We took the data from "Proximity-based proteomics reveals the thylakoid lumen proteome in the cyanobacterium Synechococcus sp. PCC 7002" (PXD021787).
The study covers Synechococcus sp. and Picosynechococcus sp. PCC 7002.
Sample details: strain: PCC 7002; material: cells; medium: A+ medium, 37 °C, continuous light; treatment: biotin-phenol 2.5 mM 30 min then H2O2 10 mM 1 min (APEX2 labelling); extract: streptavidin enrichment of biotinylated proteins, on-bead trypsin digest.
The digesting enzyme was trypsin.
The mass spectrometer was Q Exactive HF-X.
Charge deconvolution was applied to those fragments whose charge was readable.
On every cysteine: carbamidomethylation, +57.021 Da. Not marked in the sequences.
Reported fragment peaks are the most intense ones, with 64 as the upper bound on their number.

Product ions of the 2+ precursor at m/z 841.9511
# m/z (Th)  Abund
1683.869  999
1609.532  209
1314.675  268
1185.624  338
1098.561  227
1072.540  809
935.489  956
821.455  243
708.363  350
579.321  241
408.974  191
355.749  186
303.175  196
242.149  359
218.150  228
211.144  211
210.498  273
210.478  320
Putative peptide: PLGTEIHNIELYAGR - probable
Modifications: none
Formula: C75H119N21O23
Calculated mass: 1681.8788 Da
Precursor error: +5.3 ppm
Share of listed intensity explained: 55%
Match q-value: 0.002
Observed mass: 1681.888 Da
Cleavage: one end was not made by the enzyme
Labelled peaks: {"y3": 303.18, "y5": 579.32, "y6": 708.36, "y7": 821.46, "y8": 935.49, "y9": 1072.54, "y10": 1185.62, "y11": 1314.68, "b2": 211.14}